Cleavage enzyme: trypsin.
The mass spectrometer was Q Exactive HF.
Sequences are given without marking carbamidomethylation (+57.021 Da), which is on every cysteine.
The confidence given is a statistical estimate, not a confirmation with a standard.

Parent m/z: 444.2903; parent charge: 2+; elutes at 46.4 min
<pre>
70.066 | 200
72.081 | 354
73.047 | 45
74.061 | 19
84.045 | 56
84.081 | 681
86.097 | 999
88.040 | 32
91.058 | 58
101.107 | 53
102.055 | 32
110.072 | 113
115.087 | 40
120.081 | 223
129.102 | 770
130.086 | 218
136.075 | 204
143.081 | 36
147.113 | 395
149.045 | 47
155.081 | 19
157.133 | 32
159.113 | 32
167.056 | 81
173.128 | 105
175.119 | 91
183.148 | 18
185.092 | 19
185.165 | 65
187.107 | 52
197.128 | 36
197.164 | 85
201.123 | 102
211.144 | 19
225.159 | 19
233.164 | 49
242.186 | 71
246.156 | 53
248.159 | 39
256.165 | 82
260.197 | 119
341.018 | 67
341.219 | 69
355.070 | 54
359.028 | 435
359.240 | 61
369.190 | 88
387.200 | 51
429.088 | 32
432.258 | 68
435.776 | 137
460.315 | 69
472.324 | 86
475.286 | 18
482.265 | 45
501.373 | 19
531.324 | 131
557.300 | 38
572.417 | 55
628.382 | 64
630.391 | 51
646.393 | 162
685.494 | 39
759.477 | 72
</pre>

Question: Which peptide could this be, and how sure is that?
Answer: KLWSIIK [0.99]

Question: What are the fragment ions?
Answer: y1 147.11, y2 260.20, y4 460.32, y5 646.39, y6 759.48, b2 242.19, b5 628.38, y1-H2O 129.10, y1-NH3 130.09, b2-NH3 225.16, a1 101.11, precursor-NH3++ 435.78, int. LWS-H2O 369.19, int. LWS 387.20, imm K-NH3 84.08, imm L/I 86.10

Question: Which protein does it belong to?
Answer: Upstream activation factor subunit spp27 (A0A7M7GD48), residues 216 to 222.